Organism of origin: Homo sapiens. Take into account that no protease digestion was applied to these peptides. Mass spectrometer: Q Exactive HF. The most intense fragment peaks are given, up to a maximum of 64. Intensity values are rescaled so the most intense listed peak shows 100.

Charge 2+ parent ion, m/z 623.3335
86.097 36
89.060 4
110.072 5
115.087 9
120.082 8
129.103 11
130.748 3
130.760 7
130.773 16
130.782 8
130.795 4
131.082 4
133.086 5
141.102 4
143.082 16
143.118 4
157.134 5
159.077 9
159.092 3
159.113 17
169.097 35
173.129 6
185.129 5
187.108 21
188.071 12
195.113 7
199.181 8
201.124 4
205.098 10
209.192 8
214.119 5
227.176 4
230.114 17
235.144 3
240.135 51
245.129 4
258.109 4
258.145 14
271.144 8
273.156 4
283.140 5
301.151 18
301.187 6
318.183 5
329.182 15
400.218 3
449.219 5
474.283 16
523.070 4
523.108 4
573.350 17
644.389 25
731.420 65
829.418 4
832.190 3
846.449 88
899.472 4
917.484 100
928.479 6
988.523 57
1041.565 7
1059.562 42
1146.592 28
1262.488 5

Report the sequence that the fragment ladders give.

Precursor at m/z 623.3335 and 2+, hence neutral mass 1244.652 Da.

The y-ion series, read from the C-terminus, with a start of 19.018 (water plus a proton):
y1 205.098: +186.080 = W
y2 318.183: +113.085 = L/I
y3 474.283: +156.100 = R
y4 573.350: +99.067 = V
y5 644.389: +71.039 = A
y6 731.420: +87.031 = S
y7 846.449: +115.029 = D
y8 917.484: +71.035 = A
y9 988.523: +71.039 = A
y10 1059.562: +71.039 = A
y11 1146.592: +87.030 = S
Remainder from the last y ion to MH+: 99.07 = V

b series (read from the N-terminus; start 1.007, a proton):
b2 187.108: +186.101 = a gap, perhaps S + V
b3 258.145: +71.037 = A
b4 329.182: +71.037 = A
b5 400.218: +71.036 = A
b ion 928.479: +528.261 = a gap of unknown composition
b ion 1041.565: +113.086 = L/I
Step from the final b ion to the whole peptide (MH+ - H2O): 186.08 = W

We match the spectrum to VSAAADSAVRLW, calculated mass 1244.651 Da. The mass differences alone cannot distinguish L from I.

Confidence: 99%
Peaks accounted for:
* 917.484 = y8
* 846.449 = y7
* 731.420 = y6
* 988.523 = y9
* 240.135 = b3-H2O
* 1059.562 = y10
* 86.097 = imm L/I
* 169.097 = b2-H2O
* 1146.592 = y11
* 644.389 = y5
* 187.108 = b2
* 301.151 = internal SAAA
* 573.350 = y4
* 159.113 = a2
* 230.114 = internal SAA
* 143.082 = internal AA
* 474.283 = y3
* 329.182 = b4
* 258.145 = b3
* 205.098 = y1
* 159.077 = internal SA
* 115.087 = internal AA-CO
* 1041.565 = b11
* 301.187 = a4
* 928.479 = b10
* 214.119 = internal AAA
* 318.183 = y2
* 829.418 = y7-NH3
* 258.109 = internal AAD
* 131.082 = internal SA-CO
* 899.472 = y8-H2O
* 400.218 = b5
* 159.092 = imm W